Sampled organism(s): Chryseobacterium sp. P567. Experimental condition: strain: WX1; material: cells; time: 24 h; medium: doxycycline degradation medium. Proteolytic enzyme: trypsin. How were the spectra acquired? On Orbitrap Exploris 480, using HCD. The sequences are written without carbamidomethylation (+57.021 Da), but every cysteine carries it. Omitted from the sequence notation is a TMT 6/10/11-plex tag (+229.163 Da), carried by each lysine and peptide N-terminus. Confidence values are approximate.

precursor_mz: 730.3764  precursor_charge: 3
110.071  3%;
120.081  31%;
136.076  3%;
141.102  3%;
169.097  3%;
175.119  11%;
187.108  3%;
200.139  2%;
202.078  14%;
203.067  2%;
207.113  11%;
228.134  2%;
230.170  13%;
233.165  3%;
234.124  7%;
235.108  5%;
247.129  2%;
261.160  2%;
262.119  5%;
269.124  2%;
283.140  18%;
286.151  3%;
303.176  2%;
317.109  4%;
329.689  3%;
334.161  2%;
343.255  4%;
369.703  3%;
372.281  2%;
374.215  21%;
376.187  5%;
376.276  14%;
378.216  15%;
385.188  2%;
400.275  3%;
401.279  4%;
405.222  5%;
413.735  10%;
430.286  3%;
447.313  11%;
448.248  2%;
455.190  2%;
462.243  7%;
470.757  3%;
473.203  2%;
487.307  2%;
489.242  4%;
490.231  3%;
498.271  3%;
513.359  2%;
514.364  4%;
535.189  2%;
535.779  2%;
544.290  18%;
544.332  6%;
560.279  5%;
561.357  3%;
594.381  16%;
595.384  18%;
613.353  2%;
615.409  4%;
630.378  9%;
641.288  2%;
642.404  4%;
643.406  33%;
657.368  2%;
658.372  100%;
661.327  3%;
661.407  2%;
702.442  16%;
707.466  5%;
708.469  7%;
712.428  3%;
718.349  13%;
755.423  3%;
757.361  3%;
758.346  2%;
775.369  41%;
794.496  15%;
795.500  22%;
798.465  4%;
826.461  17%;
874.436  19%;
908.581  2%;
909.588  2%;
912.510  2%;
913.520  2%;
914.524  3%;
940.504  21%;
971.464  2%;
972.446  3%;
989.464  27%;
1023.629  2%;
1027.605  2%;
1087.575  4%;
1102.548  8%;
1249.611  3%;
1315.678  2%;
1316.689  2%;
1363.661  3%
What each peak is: 120.08 is immonium F | 141.10 is int. PA-CO | 169.10 is int. PA | 175.12 is y(1) | 230.17 is tag ion | 233.17 is int. FL-CO | 234.12 is int. NF-CO | 261.16 is int. FL | 262.12 is int. NF | 269.12 is int. GNP | 283.14 is int. NPA | 286.15 is y(2)-NH3 | 303.18 is y(2) | 343.26 is b(1) | 374.22 is y(3) | 376.19 is int. FLD | 430.29 is b(2) | 487.31 is b(3) | 489.24 is y(4) | 490.23 is int. NFLD | 544.33 is b(4) | 560.28 is y(5) | 630.38 is a(5) | 658.37 is b(5) | 661.33 is y(6) | 718.35 is y(7) | 755.42 is b(6) | 757.36 is y(8)-H2O | 758.35 is y(8)-NH3 | 775.37 is y(8) | 798.47 is a(7) | 826.46 is b(7) | 874.44 is y(9) | 912.51 is a(8) | 940.50 is b(8) | 972.45 is y(10)-NH3 | 989.46 is y(10) | 1087.58 is b(9) | 1102.55 is y(11) | 1249.61 is y(12) | 1315.68 is b(11) | 1316.69 is b(11) iso1 | 1363.66 is y(13)
Rank 1: LSGGNPANFLDVGGTADAQR (confidence 99%)
PTMs: only the fixed ones; Backbone bonds with an ion: 19 of 19; Neutral mass: 2188.107 Da; Residues whose order the peaks leave open: none